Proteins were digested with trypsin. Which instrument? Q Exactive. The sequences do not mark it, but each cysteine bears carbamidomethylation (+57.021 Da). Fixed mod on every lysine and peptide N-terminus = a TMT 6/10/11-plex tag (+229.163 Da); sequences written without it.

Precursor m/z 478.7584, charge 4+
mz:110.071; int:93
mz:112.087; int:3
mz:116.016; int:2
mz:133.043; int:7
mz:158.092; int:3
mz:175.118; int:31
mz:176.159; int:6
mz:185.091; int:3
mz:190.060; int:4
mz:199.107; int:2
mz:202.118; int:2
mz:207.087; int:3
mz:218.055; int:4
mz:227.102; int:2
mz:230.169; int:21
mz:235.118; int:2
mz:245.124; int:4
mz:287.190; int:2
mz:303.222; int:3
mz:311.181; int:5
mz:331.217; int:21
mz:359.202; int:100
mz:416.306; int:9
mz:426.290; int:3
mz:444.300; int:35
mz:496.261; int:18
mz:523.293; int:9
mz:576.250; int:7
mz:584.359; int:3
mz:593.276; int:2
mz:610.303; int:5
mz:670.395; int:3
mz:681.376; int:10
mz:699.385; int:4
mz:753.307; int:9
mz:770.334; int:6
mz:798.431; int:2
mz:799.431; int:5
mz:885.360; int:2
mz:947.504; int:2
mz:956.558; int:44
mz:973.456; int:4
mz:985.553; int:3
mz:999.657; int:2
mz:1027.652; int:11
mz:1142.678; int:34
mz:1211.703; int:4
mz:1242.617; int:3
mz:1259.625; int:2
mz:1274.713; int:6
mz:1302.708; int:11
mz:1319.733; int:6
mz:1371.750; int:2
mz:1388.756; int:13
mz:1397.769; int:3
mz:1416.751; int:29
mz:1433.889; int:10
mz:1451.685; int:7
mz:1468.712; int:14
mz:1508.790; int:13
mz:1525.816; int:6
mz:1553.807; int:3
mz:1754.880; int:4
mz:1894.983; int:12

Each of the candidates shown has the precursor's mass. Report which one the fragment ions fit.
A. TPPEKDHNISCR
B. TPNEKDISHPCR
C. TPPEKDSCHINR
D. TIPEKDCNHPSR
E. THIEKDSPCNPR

Final answer: D, TIPEKDCNHPSR. b and y ions matched: 2 for A, 2 for B, 2 for C, 16 for D and 2 for E.

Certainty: almost certain, 99%
Peak labels:
110.071: H immonium
112.087: R-NH3 immonium
133.043: C(cam) immonium
158.092: y1-NH3
175.118: y1
185.091: internal PS
199.107: internal PE-CO
227.102: internal PE
230.169: cleaved tag
235.118: internal HP
245.124: y2-NH3
303.222: a1
331.217: b1
359.202: y3
416.306: a2
426.290: b2-H2O
444.300: b2
496.261: y4
584.359: internal PEK
593.276: y5-NH3
610.303: y5
670.395: b4
699.385: internal PEKD
753.307: y6-NH3
770.334: y6
885.360: y7
973.456: internal PEKDCN
999.657: a5
1027.652: b5
1142.678: b6
1242.617: y8
1274.713: a7
1302.708: b7
1388.756: a8
1416.751: b8
1451.685: y10-NH3
1468.712: y10
1525.816: a9
1553.807: b9